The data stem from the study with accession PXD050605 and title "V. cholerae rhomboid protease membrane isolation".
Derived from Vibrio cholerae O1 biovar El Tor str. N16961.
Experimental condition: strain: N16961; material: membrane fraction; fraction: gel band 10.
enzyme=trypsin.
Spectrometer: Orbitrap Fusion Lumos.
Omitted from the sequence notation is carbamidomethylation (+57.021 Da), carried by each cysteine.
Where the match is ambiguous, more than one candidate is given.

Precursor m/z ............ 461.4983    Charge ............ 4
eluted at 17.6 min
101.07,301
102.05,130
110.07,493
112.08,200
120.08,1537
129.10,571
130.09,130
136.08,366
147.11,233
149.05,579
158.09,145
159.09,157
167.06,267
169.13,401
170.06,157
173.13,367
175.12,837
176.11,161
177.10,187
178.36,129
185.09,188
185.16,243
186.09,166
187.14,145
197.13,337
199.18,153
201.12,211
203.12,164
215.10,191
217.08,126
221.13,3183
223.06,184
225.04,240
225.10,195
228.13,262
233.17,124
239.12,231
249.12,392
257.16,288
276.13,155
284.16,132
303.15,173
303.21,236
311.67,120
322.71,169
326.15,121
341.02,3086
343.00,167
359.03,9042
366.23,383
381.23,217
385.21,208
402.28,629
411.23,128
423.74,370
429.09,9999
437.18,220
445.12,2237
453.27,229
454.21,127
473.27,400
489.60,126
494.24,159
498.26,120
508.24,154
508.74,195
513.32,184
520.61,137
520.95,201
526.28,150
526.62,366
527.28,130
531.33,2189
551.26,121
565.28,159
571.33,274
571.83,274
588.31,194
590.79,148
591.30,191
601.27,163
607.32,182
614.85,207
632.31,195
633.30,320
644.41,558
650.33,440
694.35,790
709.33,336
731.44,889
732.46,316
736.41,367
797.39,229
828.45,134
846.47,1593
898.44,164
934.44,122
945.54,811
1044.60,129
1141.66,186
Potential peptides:
  TFQTHSPVVDSIEVKR, 0.99
Modified residues: none
Calculated mass: 1841.9636 Da
Mass error: +0.3 ppm
Explained intensity: 32%
Bonds covered: 12 of 15
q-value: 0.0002
Protein match: Large ribosomal subunit protein bL19 (rplS, Q9KUF7)
Location: 73-88
Precursor neutral mass: 1841.964 Da
Residues whose order the peaks leave open: T1-F2, T4-H5, P7-V8
Labelled peaks:
* 221.13 = a2
* 531.33 = y4
* 846.47 = y7
* 120.08 = imm(F)
* 731.44 = y6
* 175.12 = y1
* 945.54 = y8
* 402.28 = y3
* 644.41 = y5
* 110.07 = imm(H)
* 473.27 = y8++
* 249.12 = b2
* 366.23 = y6++
* 423.74 = y7++
* 101.07 = imm(Q)
* 257.16 = y4-H2O++
* 571.83 = y10++ iso1
* 571.33 = y10++
* 303.21 = y2
* 381.23 = y10+++
* 614.85 = y11++
* 1141.66 = y10
* 513.32 = y4-H2O
* 322.71 = y5++
* 898.44 = b8
* 158.09 = y1-NH3
* 828.45 = y7-H2O
* 284.16 = int SPV
* 102.05 = imm(E)
* 411.23 = int PVVD
* 454.21 = int QTHS
* 489.60 = y13+++
* 326.15 = int THS
* 498.26 = int PVVDS